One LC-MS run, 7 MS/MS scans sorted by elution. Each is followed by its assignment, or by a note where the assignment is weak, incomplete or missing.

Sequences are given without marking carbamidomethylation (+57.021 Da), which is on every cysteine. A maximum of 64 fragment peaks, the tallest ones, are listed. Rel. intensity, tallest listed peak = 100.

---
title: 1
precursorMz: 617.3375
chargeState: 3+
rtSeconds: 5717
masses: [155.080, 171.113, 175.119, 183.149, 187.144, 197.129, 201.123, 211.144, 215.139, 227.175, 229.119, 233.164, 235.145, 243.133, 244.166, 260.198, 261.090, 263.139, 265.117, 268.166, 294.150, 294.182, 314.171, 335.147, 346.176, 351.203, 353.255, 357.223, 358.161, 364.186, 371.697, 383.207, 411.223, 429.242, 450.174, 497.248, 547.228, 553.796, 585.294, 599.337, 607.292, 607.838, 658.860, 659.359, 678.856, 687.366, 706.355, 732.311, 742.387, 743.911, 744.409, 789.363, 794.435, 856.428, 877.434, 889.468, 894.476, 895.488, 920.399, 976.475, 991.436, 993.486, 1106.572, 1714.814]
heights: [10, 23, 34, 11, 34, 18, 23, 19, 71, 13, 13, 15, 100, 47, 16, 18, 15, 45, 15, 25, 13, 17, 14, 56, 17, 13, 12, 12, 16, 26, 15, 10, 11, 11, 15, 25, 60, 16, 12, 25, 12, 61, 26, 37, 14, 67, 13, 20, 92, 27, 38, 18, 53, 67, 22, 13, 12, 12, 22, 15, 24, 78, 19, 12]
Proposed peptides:
#1 VYTLGPIIHNPQEVNR - 0.99
Precursor error: +3.3 ppm | Explained intensity: 62% | Bond coverage: 9 of 15 | Protein's organism: Aquifex aeolicus
Marked peaks: {"235.15": "a2", "742.39": "y6", "993.49": "y8", "215.14": "int TL", "687.37": "y12++", "856.43": "y7", "794.44": "y14++", "263.14": "b2", "744.41": "y13++ iso1", "659.36": "y11++ iso1", "187.14": "int TL-CO", "175.12": "y1", "743.91": "y13++", "364.19": "b3", "658.86": "y11++", "497.25": "y8++", "268.17": "int LGP", "171.11": "int LG", "201.12": "int EV-CO", "1106.57": "y9", "211.14": "int PI", "197.13": "int TL-H2O", "346.18": "b3-H2O", "553.80": "y9++", "265.12": "int YT", "371.70": "y6++", "678.86": "y12-NH3++", "227.18": "int II", "229.12": "int EV", "183.15": "int PI-CO", "155.08": "int GP"}

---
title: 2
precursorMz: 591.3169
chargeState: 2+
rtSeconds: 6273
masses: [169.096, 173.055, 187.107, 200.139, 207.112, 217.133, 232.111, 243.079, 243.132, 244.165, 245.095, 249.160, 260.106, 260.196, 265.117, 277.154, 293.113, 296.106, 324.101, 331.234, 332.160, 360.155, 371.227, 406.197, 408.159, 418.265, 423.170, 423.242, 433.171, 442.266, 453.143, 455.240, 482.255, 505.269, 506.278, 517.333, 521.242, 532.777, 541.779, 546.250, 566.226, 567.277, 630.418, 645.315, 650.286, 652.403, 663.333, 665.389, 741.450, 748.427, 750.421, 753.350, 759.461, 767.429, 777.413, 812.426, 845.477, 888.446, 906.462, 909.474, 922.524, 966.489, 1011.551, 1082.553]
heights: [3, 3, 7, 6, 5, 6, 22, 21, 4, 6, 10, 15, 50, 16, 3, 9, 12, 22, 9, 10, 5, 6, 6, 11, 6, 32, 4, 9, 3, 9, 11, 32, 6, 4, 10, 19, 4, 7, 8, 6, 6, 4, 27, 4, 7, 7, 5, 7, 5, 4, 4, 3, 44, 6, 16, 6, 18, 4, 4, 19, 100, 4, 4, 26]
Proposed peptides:
#1 VCYELVSALK - 0.99
Precursor error: +2.6 ppm | Explained intensity: 61% | Bond coverage: 8 of 9 | Protein's organism: Aquifex aeolicus
Marked peaks: {"922.52": "y8", "260.11": "b2", "759.46": "y7", "418.27": "y4", "630.42": "y6", "1082.55": "y9", "296.11": "int CY-CO", "232.11": "a2", "517.33": "y5", "260.20": "y2", "293.11": "int YE", "453.14": "int CYE", "406.20": "int YEL", "331.23": "y3", "324.10": "int CY", "541.78": "y9++", "187.11": "int VS", "532.78": "y9-H2O++", "371.23": "y7-H2O++", "566.23": "int CYEL", "741.45": "y7-H2O", "505.27": "int YELV", "243.13": "int EL", "423.17": "b3", "265.12": "int YE-CO", "169.10": "int VS-H2O"}

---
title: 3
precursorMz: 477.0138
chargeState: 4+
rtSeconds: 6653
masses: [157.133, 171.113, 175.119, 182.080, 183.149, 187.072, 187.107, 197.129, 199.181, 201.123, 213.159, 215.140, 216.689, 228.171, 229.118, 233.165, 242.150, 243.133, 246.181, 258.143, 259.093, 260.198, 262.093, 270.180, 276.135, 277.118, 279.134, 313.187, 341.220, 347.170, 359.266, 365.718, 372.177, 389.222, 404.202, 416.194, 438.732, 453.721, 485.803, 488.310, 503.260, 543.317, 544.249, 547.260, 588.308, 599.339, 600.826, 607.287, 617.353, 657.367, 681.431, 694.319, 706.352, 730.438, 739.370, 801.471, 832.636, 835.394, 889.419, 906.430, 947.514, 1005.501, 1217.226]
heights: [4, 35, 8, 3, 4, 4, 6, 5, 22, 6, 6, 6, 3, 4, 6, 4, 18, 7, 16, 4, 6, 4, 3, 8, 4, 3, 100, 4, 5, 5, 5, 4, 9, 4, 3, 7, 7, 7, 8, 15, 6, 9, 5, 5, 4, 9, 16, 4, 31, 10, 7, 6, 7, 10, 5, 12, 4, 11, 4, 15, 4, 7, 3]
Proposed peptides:
#1 VAVPHKEDVEALEEIVK - 0.98
Precursor error: +0.3 ppm | Explained intensity: 31% | Bond coverage: 9 of 16 | Protein's organism: Aquifex aeolicus
Marked peaks: {"171.11": "b2", "617.35": "y5", "246.18": "y2", "488.31": "y4", "801.47": "y7", "730.44": "y6", "372.18": "int LEE", "599.34": "y5-H2O", "270.18": "b3", "706.35": "int PHKEDV", "438.73": "b8++", "359.27": "y3", "228.17": "y2-H2O", "588.31": "b11++", "365.72": "y6++", "607.29": "int PHKED"}

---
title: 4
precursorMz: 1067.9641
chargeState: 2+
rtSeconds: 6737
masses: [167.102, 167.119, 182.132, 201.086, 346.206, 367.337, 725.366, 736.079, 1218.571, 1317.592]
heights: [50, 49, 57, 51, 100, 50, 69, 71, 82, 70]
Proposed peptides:
#1 MAEENGWVEEEEEQVKAQ - 0.60
Marked peaks: {"346.21": "y3", "1218.57": "y10", "1317.59": "y11", "201.09": "y2-NH3"}

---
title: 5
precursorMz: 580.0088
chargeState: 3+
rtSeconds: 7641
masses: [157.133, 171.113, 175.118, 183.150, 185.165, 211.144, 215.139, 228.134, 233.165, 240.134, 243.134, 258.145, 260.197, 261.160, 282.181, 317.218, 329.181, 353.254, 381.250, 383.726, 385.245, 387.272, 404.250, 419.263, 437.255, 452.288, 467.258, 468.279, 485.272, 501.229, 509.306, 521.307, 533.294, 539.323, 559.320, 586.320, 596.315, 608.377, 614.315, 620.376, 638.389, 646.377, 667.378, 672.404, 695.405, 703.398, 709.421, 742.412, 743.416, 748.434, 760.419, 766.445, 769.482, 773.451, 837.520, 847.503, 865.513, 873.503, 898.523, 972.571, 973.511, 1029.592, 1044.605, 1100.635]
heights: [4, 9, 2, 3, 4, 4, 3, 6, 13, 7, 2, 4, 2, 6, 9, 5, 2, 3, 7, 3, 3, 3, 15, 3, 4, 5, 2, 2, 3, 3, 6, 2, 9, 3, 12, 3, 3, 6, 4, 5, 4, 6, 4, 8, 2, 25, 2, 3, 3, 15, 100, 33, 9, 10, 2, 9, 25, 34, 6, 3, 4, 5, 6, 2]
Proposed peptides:
#1 EKPLAVAGVIGGLESGIK - 0.99
Precursor error: +0.5 ppm | Explained intensity: 74% | Bond coverage: 14 of 17 | Protein's organism: Aquifex aeolicus
Marked peaks: {"760.42": "y8", "873.50": "y9", "766.45": "b8", "703.40": "y7", "865.51": "b9", "748.43": "b8-H2O", "404.25": "y4", "847.50": "b9-H2O", "533.29": "y5", "282.18": "int PLA", "381.25": "int PLAV", "240.13": "b2-H2O", "228.13": "int VAG", "261.16": "b5-H2O++", "646.38": "y6", "509.31": "b11-H2O++", "317.22": "y3", "452.29": "int PLAVA", "620.38": "b6-H2O", "1029.59": "y11", "437.26": "y9++", "638.39": "b6", "211.14": "int PL", "258.15": "b2", "539.32": "b5", "742.41": "y8-H2O", "972.57": "y10", "383.73": "b8++", "215.14": "int LE-CO", "183.15": "int PL-CO", "468.28": "b4", "837.52": "a9", "260.20": "y2", "1100.64": "y12", "521.31": "b5-H2O", "243.13": "int LE", "709.42": "b7"}
Likely co-fragmented peptide: IGITTIGDLVR [z=2] - b2 171.11, y1 175.12, b4 385.25, y3 387.27, y5 559.32, y6 672.40, y7 773.45, y10 1044.61

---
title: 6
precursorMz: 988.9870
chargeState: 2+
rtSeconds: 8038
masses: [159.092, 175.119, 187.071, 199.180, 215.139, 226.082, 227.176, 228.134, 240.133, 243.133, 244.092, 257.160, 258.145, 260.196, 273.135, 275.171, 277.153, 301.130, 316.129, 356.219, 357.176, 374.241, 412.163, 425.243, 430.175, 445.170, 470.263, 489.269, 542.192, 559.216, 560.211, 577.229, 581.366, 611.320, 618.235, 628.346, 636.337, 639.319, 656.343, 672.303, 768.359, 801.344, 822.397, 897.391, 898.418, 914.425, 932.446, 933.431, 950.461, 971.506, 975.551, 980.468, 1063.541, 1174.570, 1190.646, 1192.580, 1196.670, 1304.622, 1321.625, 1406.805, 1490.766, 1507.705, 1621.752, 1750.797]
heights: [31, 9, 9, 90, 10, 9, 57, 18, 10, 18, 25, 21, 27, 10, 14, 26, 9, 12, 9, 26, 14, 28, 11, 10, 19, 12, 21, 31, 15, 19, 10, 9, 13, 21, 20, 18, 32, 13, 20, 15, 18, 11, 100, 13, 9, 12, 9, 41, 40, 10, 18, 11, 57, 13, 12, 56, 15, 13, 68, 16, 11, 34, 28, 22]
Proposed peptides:
#1 LIENWEELQGEFDVQK - 0.99
Precursor error: +3.4 ppm | Explained intensity: 81% | Bond coverage: 13 of 15 | Protein's organism: Aquifex aeolicus
Marked peaks: {"822.40": "y7", "199.18": "a2", "1321.63": "y11", "1063.54": "y9", "227.18": "b2", "1192.58": "y10", "933.43": "y8-NH3", "950.46": "y8", "1507.71": "y12", "636.34": "y5", "159.09": "imm(W)", "489.27": "y4", "1621.75": "y13", "374.24": "y3", "258.15": "y2-NH3", "275.17": "y2", "356.22": "b3", "244.09": "int EN", "1750.80": "y14", "470.26": "b4", "257.16": "y2-H2O", "656.34": "b5", "559.22": "int ENWE", "430.18": "int ENW", "243.13": "int IE", "628.35": "a5", "768.36": "b6-NH3", "228.13": "int VQ", "357.18": "int IEN", "273.14": "int NW-CO", "639.32": "b5-NH3", "897.39": "b7-NH3", "1174.57": "y10-H2O", "445.17": "int WEE", "301.13": "int NW", "914.43": "b7", "980.47": "precursor-NH3++", "412.16": "int ENW-H2O", "215.14": "int IE-CO", "187.07": "int GE", "932.45": "y15++", "226.08": "int EN-H2O", "316.13": "int WE"}

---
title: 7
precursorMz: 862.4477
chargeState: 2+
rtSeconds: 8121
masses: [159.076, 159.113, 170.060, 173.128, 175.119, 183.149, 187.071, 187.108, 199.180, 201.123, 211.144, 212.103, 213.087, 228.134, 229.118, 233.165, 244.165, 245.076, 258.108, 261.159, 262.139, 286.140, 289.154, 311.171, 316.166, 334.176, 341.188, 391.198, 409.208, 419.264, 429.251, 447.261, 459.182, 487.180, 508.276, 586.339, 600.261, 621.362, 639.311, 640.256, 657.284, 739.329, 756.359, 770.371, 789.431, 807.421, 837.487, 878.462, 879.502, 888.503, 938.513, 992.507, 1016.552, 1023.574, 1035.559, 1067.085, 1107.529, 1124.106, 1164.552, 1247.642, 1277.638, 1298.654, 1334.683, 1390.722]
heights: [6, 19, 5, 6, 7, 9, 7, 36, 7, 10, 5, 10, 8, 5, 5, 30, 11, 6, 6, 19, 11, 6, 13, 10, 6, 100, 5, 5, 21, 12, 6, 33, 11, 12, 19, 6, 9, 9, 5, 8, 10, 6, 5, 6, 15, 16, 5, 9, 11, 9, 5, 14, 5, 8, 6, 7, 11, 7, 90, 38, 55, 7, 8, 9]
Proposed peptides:
#1 SVFIIGDNAGEIVFDK - 0.99
Precursor error: -1.2 ppm | Explained intensity: 64% | Bond coverage: 12 of 15 | Protein's organism: Aquifex aeolicus
Marked peaks: {"334.18": "b3", "1164.55": "y11", "1277.64": "y12", "187.11": "b2", "447.26": "b4", "233.17": "int FI-CO", "409.21": "y3", "159.11": "a2", "261.16": "int FI", "508.28": "y4", "807.42": "y7", "992.51": "y9", "419.26": "a4", "1107.53": "y10", "262.14": "y2", "1390.72": "y13", "621.36": "y5", "878.46": "y8", "187.07": "int GE", "1298.65": "b13-NH3", "286.14": "int IGD", "429.25": "b4-H2O", "258.11": "int AGE", "159.08": "int GE-CO", "316.17": "b3-H2O", "391.20": "y3-H2O"}

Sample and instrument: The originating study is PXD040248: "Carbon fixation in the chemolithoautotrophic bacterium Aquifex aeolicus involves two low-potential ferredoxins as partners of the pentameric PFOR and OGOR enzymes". The sample material stems from Aquifex aeolicus. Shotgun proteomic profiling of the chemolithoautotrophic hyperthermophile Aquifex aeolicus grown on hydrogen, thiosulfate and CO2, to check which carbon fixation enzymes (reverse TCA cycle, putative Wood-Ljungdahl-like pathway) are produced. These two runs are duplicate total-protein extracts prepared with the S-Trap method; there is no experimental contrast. Peptides were generated by digestion with trypsin. Instrument = Q Exactive; fragmentation = HCD.